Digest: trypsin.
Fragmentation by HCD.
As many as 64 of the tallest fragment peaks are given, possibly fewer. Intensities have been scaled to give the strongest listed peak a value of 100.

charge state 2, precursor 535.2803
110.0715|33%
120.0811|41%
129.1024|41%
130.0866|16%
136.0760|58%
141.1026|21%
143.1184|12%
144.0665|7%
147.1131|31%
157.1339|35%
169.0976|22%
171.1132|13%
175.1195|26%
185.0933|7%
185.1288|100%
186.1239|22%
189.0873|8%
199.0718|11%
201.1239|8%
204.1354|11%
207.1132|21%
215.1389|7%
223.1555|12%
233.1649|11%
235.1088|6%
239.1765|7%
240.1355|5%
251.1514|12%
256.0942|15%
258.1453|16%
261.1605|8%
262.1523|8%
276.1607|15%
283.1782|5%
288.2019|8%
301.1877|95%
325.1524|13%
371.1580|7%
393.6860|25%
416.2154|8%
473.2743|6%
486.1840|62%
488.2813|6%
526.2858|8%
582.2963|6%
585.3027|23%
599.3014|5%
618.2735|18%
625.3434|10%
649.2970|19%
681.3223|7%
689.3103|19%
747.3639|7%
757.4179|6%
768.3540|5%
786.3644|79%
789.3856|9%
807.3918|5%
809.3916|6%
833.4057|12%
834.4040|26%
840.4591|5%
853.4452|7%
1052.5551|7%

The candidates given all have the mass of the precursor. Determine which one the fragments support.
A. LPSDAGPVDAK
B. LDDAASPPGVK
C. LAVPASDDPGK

C fits best. Matched b and y ions per candidate: 1 for A, 1 for B and 9 for C.

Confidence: confident, 99%
Ion assignments:
129.1024 y1-H2O
130.0866 y1-NH3
147.1131 y1
157.1339 a2
185.1288 b2
186.1239 y2-H2O
204.1354 y2
283.1782 y3-H2O
301.1877 y3
371.1580 internal PASD
393.6860 y8(2+)
416.2154 y4
486.1840 internal PASDD
618.2735 y6
689.3103 y7
768.3540 y8-H2O
786.3644 y8
Likely also present: VASPAQAQEVHAELR, 3+, precursor 535.95. Ions: b2 171.1132, y1 175.1195, b3 258.1453, y2 288.2019, y4 488.2813, y5 625.3434, y9 1052.5551